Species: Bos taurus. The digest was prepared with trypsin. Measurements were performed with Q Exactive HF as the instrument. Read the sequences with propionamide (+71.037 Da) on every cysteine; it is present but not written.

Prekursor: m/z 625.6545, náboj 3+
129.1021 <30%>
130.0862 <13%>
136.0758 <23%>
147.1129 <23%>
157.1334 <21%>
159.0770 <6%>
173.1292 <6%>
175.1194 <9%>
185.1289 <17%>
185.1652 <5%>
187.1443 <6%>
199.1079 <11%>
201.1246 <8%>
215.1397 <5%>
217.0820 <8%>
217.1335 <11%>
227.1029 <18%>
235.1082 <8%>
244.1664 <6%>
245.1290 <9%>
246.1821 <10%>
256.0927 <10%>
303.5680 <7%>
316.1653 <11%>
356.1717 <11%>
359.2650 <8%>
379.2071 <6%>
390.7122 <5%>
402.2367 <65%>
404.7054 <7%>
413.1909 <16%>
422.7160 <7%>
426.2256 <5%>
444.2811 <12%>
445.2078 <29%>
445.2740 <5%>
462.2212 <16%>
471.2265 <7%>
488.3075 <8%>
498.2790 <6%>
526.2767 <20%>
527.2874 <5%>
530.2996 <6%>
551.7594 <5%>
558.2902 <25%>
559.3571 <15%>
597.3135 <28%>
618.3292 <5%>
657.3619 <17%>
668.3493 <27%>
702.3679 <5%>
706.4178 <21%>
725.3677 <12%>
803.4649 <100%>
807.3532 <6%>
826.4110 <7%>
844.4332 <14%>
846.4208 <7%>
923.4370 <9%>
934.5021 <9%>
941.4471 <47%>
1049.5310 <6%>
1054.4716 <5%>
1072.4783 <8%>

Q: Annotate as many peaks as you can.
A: 147.11 is y1 +K | 246.18 is y2 +V | 359.27 is y3 +I | 488.31 is y4 +E | 706.42 is y6 +FA | 803.46 is y7 +P | 402.24 is y7²⁺ | 934.50 is y8 +M | 1049.53 is y9 +D | 356.17 is b3 +AFH | 413.19 is b4 +G | 526.28 is b5 +L | 597.31 is b6 +A | 668.35 is b7 +A | 725.37 is b8 +G | 826.41 is b9 +T | 941.45 is b10 +D | 471.23 is b10²⁺ | 1072.48 is b11 +M | 129.10 is y1-H2O | 130.09 is y1-NH3 | 404.71 is b9-H2O²⁺ | 923.44 is b10-H2O | 462.22 is b10-H2O²⁺ | 1054.47 is b11-H2O | 498.28 is a5 | 157.13 is LA-CO internal | 159.08 is GT internal | 185.13 is LA internal | 217.08 is TD internal | 217.13 is PF-CO internal | 245.13 is PF internal | 316.17 is PFA internal | 379.21 is HGLA internal | 445.21 is PFAE internal | 558.29 is PFAEI internal | 657.36 is PFAEIV internal

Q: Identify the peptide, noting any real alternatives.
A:
1) AFHGLAAGTDMPFAEIVK: almost certain